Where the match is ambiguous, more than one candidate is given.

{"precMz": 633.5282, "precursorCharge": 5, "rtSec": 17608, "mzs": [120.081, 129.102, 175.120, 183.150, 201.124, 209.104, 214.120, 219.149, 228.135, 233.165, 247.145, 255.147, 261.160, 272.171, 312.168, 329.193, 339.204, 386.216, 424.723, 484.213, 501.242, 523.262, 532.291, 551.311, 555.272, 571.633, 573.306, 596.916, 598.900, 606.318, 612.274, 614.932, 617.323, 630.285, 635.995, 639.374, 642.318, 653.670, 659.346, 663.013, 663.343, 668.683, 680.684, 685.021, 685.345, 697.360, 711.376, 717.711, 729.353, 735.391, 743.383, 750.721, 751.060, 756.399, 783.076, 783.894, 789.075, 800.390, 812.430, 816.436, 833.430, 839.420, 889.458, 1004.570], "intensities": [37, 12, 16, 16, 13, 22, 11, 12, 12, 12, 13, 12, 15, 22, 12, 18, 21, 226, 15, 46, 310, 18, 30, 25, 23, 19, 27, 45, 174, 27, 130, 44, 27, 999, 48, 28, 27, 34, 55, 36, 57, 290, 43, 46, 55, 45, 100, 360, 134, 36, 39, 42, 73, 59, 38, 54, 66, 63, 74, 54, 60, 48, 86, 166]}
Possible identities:
1. HAFEIIHLM[Oxidation]TDKNPIQVFVNAVEN[Deamidated]GGPR, very strong, 98%
Modified residues: oxidation on M9 and deamidation on N24 | Chemical formula: C141H219N39O42S | Bonds covered: 16 of 27 | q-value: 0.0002 | Source protein: 40S ribosomal protein S5, putative (BN1205_102420, B9PPE8) | Organism: Toxoplasma gondii | Residues the ladder does not order: H1-A2, F3-I6, L8-N13, I15-V17
Identified fragments: 630.285 (y(6)); 717.711 (b(18)³⁺); 501.242 (y(5)); 668.683 (b(17)³⁺); 386.216 (y(4)); 729.353 (y(7)); 612.274 (y(6)-H2O); 711.376 (b(6)); 812.430 (b(21)³⁺); 751.060 (b(19)³⁺ isotope); 800.390 (y(8)); 685.345 (y(13)-H2O²⁺); 783.894 (b(13)²⁺); 484.213 (y(5)-NH3); 750.721 (b(19)³⁺); 120.081 (imm F); 555.272 (b(14)³⁺); 209.104 (b(2)); 272.171 (y(2)); 339.204 (int PIQ); 329.193 (y(3)); 175.120 (y(1)); 424.723 (b(7)²⁺); 247.145 (int VF); 255.147 (y(2)-NH3); 228.135 (int QV); 312.168 (y(3)-NH3); 219.149 (int VF-CO); 214.120 (int VN)

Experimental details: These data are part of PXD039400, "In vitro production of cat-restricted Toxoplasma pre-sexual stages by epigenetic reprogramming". Species listed for the study: Homo sapiens and Toxoplasma gondii RH. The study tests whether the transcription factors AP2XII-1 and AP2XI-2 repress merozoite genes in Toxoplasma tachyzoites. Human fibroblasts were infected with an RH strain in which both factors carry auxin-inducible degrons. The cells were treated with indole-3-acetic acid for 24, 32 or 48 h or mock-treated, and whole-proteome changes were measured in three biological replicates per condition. Experimental condition: strain: RH AP2XII-1 mAID / AP2XI-2 mAID; material: infected human foreskin fibroblast cells; genotype: AP2XII-1 and AP2XI-2 conditional double knockdown (auxin-inducible degron); treatment: indole-3-acetic acid (AP2 depletion); time: 48 h; medium: DMEM with 10% fetal bovine serum. Digestion enzyme: trypsin. Acquired on Q Exactive HF.